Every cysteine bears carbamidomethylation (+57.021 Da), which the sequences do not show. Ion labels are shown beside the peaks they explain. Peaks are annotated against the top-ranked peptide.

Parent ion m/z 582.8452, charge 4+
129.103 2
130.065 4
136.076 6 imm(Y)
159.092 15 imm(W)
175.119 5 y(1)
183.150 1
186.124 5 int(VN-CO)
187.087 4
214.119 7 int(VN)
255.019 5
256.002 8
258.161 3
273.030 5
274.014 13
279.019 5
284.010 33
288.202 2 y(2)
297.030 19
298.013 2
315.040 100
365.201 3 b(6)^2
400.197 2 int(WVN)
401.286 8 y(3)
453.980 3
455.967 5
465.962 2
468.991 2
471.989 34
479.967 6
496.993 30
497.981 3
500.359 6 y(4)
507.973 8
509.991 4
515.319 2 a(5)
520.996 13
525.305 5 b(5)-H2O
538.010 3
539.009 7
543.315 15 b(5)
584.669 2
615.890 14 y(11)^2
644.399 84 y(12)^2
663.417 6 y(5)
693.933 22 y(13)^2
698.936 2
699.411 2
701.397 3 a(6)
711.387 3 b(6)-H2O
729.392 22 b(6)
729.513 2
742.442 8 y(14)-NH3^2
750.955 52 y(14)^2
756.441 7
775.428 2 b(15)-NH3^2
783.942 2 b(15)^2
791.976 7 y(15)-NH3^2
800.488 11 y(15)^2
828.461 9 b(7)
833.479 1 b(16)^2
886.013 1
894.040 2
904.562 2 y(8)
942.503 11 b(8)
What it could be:
* KVDTVWVNVGGLRAAVYVLIR, 0.99
Monoisotopic mass: 2327.3478 Da | Precursor mass error: +1.7 ppm | Share of listed intensity explained: 50% | From protein: tRNA (guanine(6)-N(2))-methyltransferase THUMP3 (THUMPD3, Q9BV44) | Protein's organism: Homo sapiens | Order taken from the database: K1-V5, G11-R13

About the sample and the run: This sample is of Homo sapiens origin. Digestion enzyme: trypsin. Ion dissociation was performed by HCD.